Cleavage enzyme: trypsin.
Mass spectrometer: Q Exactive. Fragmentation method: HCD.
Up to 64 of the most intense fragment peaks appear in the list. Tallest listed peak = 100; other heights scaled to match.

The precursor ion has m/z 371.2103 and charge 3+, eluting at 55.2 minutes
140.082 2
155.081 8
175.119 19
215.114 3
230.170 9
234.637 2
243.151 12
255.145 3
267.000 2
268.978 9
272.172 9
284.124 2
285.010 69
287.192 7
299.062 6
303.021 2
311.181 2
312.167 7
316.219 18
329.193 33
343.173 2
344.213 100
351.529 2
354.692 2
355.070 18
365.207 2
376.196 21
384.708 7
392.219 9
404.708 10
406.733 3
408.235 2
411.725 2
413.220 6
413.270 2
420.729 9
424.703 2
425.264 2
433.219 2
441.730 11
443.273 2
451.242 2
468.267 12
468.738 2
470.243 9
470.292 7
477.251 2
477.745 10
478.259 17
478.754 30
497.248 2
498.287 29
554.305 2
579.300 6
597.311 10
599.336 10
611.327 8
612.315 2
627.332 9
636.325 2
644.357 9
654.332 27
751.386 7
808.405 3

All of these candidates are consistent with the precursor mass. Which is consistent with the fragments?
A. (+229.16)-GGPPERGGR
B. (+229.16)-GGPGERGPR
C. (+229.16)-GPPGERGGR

Choose B, (+229.16)-GGPGERGPR. b and y ion matches: 5 for A, 12 for B and 3 for C.

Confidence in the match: almost certain, 99%
Assigned peaks: internal GP at 155.081, y1 at 175.119, whole tag at 230.170, y4-NH3++ at 234.637, y4++ at 243.151, y2-NH3 at 255.145, y2 at 272.172, internal PGE at 284.124, b1 at 287.192, y3-H2O at 311.181, y3-NH3 at 312.167, a2 at 316.219, y3 at 329.193, internal GER at 343.173, b2 at 344.213, precursor-H2O+++ at 365.207, y7-NH3++ at 376.196, y7++ at 384.708, b6++ at 392.219, y8-NH3++ at 404.708, b7-H2O++ at 411.725, y8++ at 413.220, a3 at 413.270, b7++ at 420.729, y4-NH3 at 468.267, a4 at 470.292, internal PGERG at 497.248, b4 at 498.287, y5-NH3 at 597.311, a5 at 599.336, b5 at 627.332, y6-NH3 at 654.332, y7-NH3 at 751.386, y8-NH3 at 808.405